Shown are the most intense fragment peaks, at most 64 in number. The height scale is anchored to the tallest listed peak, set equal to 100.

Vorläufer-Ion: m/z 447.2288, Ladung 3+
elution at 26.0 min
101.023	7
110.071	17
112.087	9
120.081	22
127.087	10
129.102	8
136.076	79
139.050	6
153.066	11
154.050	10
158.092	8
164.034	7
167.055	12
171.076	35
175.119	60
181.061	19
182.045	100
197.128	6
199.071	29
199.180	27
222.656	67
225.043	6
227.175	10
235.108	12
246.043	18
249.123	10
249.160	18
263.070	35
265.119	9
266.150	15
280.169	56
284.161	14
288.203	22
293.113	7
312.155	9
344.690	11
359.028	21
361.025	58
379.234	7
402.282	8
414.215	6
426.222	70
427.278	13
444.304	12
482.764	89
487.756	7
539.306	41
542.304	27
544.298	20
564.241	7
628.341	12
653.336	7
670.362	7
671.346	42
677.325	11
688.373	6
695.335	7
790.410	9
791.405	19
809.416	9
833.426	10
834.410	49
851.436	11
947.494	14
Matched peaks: 175.119 is y(1); 288.203 is y(2); 444.304 is y(3); 222.656 is y(3)^2; 280.169 is y(4)^2; 688.373 is y(5); 344.690 is y(5)^2; 851.436 is y(6); 426.222 is y(6)^2; 482.764 is y(7)^2; 539.306 is y(8)^2; 263.070 is b(2); 158.092 is y(1)-17; 427.278 is y(3)-17; 542.304 is y(4)-17; 670.362 is y(5)-18; 671.346 is y(5)-17; 833.426 is y(6)-18; 834.410 is y(6)-17; 947.494 is y(7)-17; 199.071 is b(2)-64; 312.155 is b(3)-64; 199.180 is internal-LL-28; 227.175 is internal-LL; 265.119 is internal-YE-28; 293.113 is internal-YE; 564.241 is internal-YEDR; 112.087 is immonium R-17; 136.076 is immonium Y
ID: DM[+15.9949]LLYEDRIR
How sure: 0.99
Mods: oxidation on M2 | Molecular formula: C57H94N16O19S | Mass error: +3.3 ppm | Bond coverage: 8 of 9 | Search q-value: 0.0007 | Protein: Tyrosinase copper-binding domain-containing protein (O3P69_015327, A0AAW0T520) | Organism: Scylla paramamosain | Observed mass: 1338.665 Da

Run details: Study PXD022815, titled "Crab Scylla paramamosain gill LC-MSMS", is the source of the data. Species sampled: Scylla paramamosain. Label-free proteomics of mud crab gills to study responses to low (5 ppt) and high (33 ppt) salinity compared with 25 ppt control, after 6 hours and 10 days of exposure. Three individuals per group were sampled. Enzyme used for proteolysis: trypsin. Instrument = Orbitrap Fusion Lumos; fragmentation = HCD.